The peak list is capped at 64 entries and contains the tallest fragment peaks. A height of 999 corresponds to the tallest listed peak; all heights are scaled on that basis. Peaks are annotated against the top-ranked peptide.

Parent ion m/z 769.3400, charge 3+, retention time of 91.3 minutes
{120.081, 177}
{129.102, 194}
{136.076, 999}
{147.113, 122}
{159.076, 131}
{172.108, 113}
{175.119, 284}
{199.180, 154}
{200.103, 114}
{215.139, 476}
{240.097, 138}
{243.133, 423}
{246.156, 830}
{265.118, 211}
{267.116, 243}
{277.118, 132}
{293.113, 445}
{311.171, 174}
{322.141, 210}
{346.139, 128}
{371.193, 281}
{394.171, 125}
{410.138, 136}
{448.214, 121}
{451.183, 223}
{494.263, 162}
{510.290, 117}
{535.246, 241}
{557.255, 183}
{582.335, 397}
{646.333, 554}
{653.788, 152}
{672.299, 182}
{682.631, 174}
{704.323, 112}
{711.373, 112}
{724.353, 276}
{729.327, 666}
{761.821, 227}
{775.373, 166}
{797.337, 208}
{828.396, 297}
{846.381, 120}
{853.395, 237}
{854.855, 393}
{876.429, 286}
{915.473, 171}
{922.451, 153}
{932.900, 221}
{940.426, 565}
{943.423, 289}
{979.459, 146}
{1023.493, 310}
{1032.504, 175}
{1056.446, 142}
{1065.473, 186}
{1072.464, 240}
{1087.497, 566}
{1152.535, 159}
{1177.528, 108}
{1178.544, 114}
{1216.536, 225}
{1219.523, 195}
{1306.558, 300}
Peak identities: 175.12 (y1 +R), 246.16 (y2 +A), 448.21 (y4 +SD), 535.25 (y5 +S), 672.30 (y6 +H), 729.33 (y7 +G), 828.40 (y8 +V), 943.42 (y9 +D), 1072.46 (y10 +E), 1219.52 (y11 +F), 1306.56 (y12 +S), 653.79 (y12++), 761.82 (y14++ +SE), 797.34 (y15++ +A), 854.86 (y16++ +D), 932.90 (y18++ +GV), 243.13 (b2 +LE), 371.19 (b3 +Q), 1087.50 (b11), 1216.54 (b12-H2O), 215.14 (a2), 159.08 (int. AS), 172.11 (int. QA-CO), 200.10 (int. QA), 277.12 (int. FE), 451.18 (int. SESF), 120.08 (imm F)
Peptide call: LEQAGVDASESFEDVGHSSDAR, probability 99%
Mods: none | Theoretical neutral mass: 2305.0095 Da | Mass error: -4.9 ppm | Share of listed intensity explained: 48% | Backbone bonds with an ion: 17 of 21 | Source protein: Cytochrome b5 type B (CYB5B, O43169) | Taxon: Homo sapiens | Measured neutral mass: 2304.998 Da | Order taken from the database: L1-E2, G5-V6, S9-E10, S19-D20

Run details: Sampled organism(s): Homo sapiens. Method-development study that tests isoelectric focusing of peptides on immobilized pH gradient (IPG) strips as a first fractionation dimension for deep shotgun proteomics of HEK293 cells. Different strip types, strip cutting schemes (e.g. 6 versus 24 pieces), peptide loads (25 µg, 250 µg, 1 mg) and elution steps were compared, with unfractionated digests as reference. Experimental condition: run type: fraction series; strain: HEK293; material: cells; dose: 250 µg peptide; fraction: 01. Fragmentation was done with HCD.